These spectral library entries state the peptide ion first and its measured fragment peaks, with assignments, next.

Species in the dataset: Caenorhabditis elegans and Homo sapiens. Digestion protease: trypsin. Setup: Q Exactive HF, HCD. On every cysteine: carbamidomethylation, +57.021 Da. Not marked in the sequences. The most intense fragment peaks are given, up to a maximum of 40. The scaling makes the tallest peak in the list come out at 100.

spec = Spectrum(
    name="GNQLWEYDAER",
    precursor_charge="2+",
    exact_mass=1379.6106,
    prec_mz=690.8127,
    MZ=[101.071,102.055,110.071,120.081,129.102,130.087,136.075,147.112,157.133,159.091,172.071,173.128,175.119,185.091,187.107,201.123,213.086,216.097,217.134,226.119,242.184,245.128,272.170,283.102,300.129,303.639,328.114,373.186,375.199,413.209,487.230,571.293,653.291,782.330,824.438,968.406,1006.554,1009.517,1081.495,1140.518],
    RelativeIntensity=[25,5,11,20,100,8,27,16,6,10,11,11,23,7,7,16,5,7,12,5,8,12,7,10,19,9,6,8,12,6,5,8,10,16,8,30,12,13,8,11],
    ann=["imm Q","imm E","","","","","imm Y","","","imm W","b2","","y1","","","","","","","","","","","b3-NH3","b3","","","","y3","b4","","","y5","y6","","y7","","","y8",""]
)
Assignment confidence: 99%

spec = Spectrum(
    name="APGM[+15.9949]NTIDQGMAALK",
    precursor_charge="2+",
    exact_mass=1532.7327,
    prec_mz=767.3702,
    MZ=[110.071,120.081,129.102,130.065,130.086,136.075,141.102,147.112,159.091,165.102,169.097,175.119,201.123,226.118,229.117,234.143,247.107,260.195,280.113,284.123,288.135,288.201,303.656,304.128,308.105,331.232,403.158,416.160,444.152,508.251,590.338,713.863,725.371,833.421,946.476,976.488,1039.495,1161.589,1179.604,1225.552],
    RelativeIntensity=[10,29,30,10,14,34,13,31,11,21,8,9,18,9,12,14,100,8,7,10,6,6,20,8,10,7,9,10,7,9,6,7,13,9,7,7,6,7,8,8],
    ann=["","","y1-H2O","","y1-NH3","","a2","y1","","","b2","","","b3","","","","y2","","","","","","","","y3","","","","","y6","","","y8","","","","y11","",""]
)
Assignment confidence: 99%

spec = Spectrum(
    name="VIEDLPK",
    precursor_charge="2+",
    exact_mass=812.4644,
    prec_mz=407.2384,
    MZ=[70.065,72.081,84.044,84.081,86.096,101.107,104.053,110.071,120.080,128.107,129.102,130.086,147.112,157.133,173.128,175.119,185.165,196.144,197.128,199.180,201.124,204.134,213.158,214.155,223.155,224.139,226.154,231.112,244.137,244.165,255.144,272.172,303.647,357.248,358.160,373.216,472.275,516.313,573.335,601.316],
    RelativeIntensity=[17,94,5,13,100,3,5,7,6,2,12,6,10,2,10,6,44,10,6,4,4,4,6,4,5,2,8,4,2,44,3,7,4,5,3,5,3,2,3,6],
    ann=["imm P","imm V","imm E-H2O","imm K-NH3","imm L/I","imm K","","","","","y1-H2O","y1-NH3","y1","","","","a2","","","","","","b2","","","","y2-H2O","","","y2","","","","y3","IED internal","","y4","","","y5"]
)
Assignment confidence: 98%